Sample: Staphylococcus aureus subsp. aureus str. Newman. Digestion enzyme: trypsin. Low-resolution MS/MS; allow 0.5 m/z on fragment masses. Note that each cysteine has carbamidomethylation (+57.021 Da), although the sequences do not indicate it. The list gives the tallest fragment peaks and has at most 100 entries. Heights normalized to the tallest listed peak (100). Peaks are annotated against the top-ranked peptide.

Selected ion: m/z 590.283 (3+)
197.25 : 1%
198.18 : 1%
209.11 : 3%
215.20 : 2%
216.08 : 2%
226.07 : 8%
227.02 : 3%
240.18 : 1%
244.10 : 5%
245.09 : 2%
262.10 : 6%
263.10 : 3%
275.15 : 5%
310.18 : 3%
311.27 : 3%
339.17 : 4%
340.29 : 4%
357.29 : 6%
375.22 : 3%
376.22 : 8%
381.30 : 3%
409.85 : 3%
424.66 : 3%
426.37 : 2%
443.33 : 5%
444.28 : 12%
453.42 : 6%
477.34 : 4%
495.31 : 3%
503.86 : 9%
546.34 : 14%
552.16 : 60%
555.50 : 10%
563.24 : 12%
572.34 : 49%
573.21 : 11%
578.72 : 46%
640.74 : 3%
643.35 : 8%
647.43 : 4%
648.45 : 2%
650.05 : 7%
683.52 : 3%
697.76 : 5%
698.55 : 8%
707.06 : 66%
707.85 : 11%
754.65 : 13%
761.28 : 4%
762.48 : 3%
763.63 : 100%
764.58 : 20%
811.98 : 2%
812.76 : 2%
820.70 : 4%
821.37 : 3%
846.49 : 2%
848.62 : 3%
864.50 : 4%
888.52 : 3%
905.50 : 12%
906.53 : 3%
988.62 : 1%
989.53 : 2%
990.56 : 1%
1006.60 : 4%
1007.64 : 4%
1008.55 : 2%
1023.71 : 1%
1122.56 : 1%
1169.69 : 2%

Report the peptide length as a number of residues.
Residue count: 15.

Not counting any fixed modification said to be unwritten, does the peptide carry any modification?
Negative.

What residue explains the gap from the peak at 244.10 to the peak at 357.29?
Difference 113.19, in line with leucine or isoleucine (L/I) (residue mass 113.08).

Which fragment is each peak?
275.15 -> y2 +KK, 647.43 -> y5 +NEE, 381.30 -> y6^2 +N, 848.62 -> y7 +S, 905.50 -> y8 +G, 1006.60 -> y9 +T, 503.86 -> y9^2, 1169.69 -> y10 +Y, 650.05 -> y11^2 +E, 707.06 -> y12^2 +N, 763.63 -> y13^2 +I, 552.16 -> y14^3 +K, 244.10 -> b2 +DK, 357.29 -> b3 +I, 864.50 -> b7, 1122.56 -> b10 +GSN, 683.52 -> b12^2 +NE, 811.98 -> b14^2 +EK, 444.28 -> y8-H2O^2, 754.65 -> y13-H2O^2, 226.07 -> b2-H2O, 339.17 -> b3-H2O, 572.34 -> a5, 546.34 -> y14-H2O^3 or y14-NH3^3, 648.45 -> y5 isotope, 906.53 -> y8 isotope

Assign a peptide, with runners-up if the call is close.
DKINEYTGSNNEEKK
Confidence in the match: confident

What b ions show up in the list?
b2, b3, b7, b10, b12 and b14.

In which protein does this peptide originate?
Uncharacterized protein (NWMN_1526, A0A0H3KGW2), residues 27 to 41.

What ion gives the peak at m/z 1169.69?
Identity of m/z 1169.69: y10 - the last 10 residues (YTGSNNEEKK), charge 1+.

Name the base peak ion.
m/z 763.63 is due to y13^2, that is, the last 13 residues (INEYTGSNNEEKK), charge 2+.